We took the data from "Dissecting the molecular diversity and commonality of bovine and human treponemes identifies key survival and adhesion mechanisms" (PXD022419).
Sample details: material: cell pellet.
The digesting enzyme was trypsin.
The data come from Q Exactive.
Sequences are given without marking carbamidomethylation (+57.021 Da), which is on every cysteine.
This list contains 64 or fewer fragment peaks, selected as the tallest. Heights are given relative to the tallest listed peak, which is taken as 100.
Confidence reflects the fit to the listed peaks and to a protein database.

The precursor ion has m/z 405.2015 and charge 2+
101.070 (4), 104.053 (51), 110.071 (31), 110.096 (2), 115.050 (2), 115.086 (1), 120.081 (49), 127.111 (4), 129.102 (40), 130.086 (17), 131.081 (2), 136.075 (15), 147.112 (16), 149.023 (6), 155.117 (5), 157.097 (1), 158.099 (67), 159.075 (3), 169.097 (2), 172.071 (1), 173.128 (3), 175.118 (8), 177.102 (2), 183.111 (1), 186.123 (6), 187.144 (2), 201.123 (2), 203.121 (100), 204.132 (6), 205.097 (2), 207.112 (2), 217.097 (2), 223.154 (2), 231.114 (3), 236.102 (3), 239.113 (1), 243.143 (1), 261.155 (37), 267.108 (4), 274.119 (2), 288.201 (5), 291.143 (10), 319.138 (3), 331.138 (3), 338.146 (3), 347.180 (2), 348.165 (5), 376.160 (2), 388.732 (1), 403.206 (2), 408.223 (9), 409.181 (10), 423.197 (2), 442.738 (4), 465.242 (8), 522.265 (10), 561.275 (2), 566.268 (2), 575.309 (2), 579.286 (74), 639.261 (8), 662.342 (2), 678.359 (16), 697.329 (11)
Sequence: MVGGGFGGK
Probability correct: 99%
PTMs: none
Formula: C35H56N10O10S
Theoretical neutral mass: 808.3902 Da
Share of listed intensity explained: 64%
Cleavages seen: 8 of 8
Residues whose order the peaks leave open: none
Ion assignments: {"104.053": "immonium M", "115.050": "internal-GG", "120.081": "immonium F", "129.102": "y1-H2O", "130.086": "y1-NH3", "147.112": "y1", "157.097": "internal-VG", "172.071": "internal-GGG", "177.102": "internal-GF-CO", "186.123": "y2-H2O", "203.121": "a2", "204.132": "y2", "205.097": "internal-GF", "231.114": "b2", "243.143": "y3-H2O", "261.155": "y3", "319.138": "internal-GGGF", "408.223": "y4", "465.242": "y5", "522.265": "y6", "579.286": "y7", "678.359": "y8"}